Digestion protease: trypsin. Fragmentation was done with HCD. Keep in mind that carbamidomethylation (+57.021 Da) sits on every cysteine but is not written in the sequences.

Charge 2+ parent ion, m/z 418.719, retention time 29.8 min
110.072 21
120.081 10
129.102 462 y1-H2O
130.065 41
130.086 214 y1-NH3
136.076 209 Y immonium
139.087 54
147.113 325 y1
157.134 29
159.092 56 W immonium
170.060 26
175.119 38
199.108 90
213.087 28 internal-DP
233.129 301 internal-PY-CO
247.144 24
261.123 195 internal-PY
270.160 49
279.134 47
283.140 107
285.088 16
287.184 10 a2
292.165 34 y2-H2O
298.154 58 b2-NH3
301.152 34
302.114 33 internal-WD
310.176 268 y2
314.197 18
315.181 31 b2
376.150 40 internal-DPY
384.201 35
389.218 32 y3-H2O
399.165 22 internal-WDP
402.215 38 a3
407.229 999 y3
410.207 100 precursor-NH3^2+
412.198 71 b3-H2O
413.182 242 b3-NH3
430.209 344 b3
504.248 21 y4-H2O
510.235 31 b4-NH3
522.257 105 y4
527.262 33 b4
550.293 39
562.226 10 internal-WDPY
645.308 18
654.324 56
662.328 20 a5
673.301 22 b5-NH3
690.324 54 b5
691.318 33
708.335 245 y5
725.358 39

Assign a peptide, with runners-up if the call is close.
{"KWDPYK": "confident, 99%"}

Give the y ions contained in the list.
y1, y2, y3, y4 and y5.